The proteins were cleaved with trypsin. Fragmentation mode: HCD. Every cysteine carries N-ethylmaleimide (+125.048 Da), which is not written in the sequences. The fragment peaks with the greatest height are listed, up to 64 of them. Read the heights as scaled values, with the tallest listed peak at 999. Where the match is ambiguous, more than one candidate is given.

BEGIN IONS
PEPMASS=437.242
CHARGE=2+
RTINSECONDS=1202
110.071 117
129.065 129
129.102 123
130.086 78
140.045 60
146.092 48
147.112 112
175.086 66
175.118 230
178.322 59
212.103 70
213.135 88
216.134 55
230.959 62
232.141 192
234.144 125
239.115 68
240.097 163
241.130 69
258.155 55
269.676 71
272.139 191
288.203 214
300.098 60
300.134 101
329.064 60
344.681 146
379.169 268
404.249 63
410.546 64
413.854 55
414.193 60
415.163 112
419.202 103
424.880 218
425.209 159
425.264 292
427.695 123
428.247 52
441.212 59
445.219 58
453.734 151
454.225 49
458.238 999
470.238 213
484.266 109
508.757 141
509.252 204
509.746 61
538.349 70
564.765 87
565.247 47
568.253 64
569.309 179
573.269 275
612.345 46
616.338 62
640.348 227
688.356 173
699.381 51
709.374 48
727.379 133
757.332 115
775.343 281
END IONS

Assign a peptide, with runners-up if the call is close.
TRPDVASK (prob. 0.95)

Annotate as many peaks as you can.
129.10 is y1-H2O; 130.09 is y1-NH3; 147.11 is y1; 216.13 is y2-H2O; 234.14 is y2; 241.13 is b2-NH3; 258.16 is b2; 404.25 is y4; 470.24 is b4; 569.31 is b5; 612.35 is a6; 616.34 is y6; 640.35 is b6; 699.38 is a7; 709.37 is b7-H2O; 727.38 is b7

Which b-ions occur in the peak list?
b2, b4, b5, b6 and b7.

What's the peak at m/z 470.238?
The signal at m/z 470.238 is annotated b4: the first 4 residues (TRPD), charge 1+.

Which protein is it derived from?
Phosphatidate cytidylyltransferase (CDS1, A0A2Z6EYW9, Rhodotorula toruloides), residues 10 to 17 (shared; other genes: 2).

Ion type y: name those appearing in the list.
y1, y2, y4 and y6.